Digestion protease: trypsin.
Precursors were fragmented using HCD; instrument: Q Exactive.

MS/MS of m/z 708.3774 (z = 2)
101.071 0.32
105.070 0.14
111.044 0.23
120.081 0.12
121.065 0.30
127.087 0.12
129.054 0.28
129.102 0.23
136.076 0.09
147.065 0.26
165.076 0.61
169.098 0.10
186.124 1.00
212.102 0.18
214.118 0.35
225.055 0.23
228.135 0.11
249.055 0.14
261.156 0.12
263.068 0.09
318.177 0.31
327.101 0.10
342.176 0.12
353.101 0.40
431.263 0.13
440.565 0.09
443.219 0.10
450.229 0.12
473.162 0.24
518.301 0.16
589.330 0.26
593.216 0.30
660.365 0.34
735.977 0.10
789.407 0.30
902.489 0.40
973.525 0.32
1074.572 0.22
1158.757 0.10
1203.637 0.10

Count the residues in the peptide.
15 residues long.

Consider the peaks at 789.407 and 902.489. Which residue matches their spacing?
The two peaks differ by 113.082; this matches leucine or isoleucine (L/I), residue mass 113.084.

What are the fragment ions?
immonium Q = 101.071, y1-H2O = 129.102, a2 = 186.124, b2 = 214.118, int(VQ) = 228.135, y3 = 261.156, y4 = 318.177, b3 = 342.176, y5 = 431.263, b4 = 443.219, y6 = 518.301, y7 = 589.330, y8 = 660.365, y9 = 789.407, y10 = 902.489, y11 = 973.525, y12 = 1074.572

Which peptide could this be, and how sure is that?
NVQTALEAASLGGGK
Reliability: secure

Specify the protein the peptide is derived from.
glucan endo-1,3-beta-D-glucosidase (AN1_LOCUS24460, A0A654G7V6, Arabidopsis thaliana), residues 138 to 152 (shared; other genes: 4).

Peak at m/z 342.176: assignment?
The identity of the m/z 342.176 peak is b3: the first 3 residues (NVQ), charge 1+.

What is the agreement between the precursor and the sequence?
The calculated m/z comes out at 708.3781, for an error of -1.0 ppm.